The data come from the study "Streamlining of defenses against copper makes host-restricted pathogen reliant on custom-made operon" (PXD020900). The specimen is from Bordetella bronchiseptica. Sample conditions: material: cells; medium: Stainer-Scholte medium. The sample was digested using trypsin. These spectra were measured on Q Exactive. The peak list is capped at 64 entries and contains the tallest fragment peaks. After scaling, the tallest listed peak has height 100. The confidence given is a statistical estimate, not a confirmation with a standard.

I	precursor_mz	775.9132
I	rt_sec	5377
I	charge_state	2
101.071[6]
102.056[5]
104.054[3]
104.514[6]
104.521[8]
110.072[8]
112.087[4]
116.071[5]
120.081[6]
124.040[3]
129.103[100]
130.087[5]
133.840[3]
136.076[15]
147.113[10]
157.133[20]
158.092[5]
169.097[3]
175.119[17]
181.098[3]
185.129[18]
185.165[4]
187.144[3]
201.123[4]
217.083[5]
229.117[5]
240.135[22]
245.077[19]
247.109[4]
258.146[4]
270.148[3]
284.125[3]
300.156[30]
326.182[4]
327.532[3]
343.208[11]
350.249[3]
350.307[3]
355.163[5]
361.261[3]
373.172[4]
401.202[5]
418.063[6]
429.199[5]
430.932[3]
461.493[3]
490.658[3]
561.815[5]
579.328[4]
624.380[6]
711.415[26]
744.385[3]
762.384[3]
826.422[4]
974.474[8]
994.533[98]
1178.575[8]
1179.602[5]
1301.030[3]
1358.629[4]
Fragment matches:
m/z 994.533: y10
m/z 300.156: b3
m/z 711.415: y7
m/z 240.135: internal-EK-H2O
m/z 157.133: a2
m/z 245.077: internal-DE
m/z 185.129: b2
m/z 175.119: y1
m/z 343.208: y3
m/z 624.380: y6
m/z 561.815: y11²⁺
m/z 429.199: b4
m/z 158.092: y1-NH3
m/z 355.163: internal-DEK-H2O
m/z 401.202: a4
m/z 229.117: internal-LD
m/z 102.056: immonium E
m/z 217.083: internal-DE-CO
m/z 326.182: y3-NH3
m/z 112.087: immonium R-NH3
m/z 201.123: internal-LD-CO
m/z 258.146: internal-EK
m/z 373.172: internal-DEK
m/z 169.097: internal-PA
m/z 284.125: internal-PAD
Assignment: ALDEKPADSPALPAR (99%)
Precursor error: +1.2 ppm
Explained intensity: 56%
Source protein: Cyclic diguanylate phosphodiesterase (EAL) domain protein (L490_0939, A0ABR4RHF7)
Precursor neutral mass: 1549.812 Da